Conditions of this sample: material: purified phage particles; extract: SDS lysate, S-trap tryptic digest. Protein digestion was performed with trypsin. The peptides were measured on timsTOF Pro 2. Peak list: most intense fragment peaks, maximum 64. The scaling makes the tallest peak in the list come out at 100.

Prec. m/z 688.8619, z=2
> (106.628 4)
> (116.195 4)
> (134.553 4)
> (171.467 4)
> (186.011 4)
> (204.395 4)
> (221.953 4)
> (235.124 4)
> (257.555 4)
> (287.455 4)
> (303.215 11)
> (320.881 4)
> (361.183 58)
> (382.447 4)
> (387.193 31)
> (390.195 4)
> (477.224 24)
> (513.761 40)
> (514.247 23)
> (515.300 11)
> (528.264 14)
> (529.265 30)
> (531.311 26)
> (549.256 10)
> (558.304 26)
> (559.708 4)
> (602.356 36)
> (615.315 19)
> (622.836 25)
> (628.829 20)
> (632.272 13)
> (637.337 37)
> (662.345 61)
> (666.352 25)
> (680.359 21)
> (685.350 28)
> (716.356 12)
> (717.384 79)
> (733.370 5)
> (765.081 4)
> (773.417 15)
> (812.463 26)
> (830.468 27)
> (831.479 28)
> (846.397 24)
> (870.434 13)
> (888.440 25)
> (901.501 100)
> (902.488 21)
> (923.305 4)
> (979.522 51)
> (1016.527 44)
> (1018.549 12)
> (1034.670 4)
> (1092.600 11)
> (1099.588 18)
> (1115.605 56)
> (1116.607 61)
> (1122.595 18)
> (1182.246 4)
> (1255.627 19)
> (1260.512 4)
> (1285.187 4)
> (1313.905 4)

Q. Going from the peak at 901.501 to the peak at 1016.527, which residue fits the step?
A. Gap of 115.026 observed, consistent with residue mass 115.027 for aspartate (D).

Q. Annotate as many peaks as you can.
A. 303.215 (y2 +RK), 531.311 (y4 +LD), 602.356 (y5 +A), 717.384 (y6 +D), 830.468 (y7 +L), 901.501 (y8 +A), 1016.527 (y9 +D), 1115.605 (y10 +V), 558.304 (y10++), 361.183 (b3 +NFV), 846.397 (b8), 812.463 (y7-H2O), 622.836 (y11-H2O++), 1116.607 (y10 iso1)

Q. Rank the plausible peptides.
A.
  NFVDALDALDRK (confidence 99%)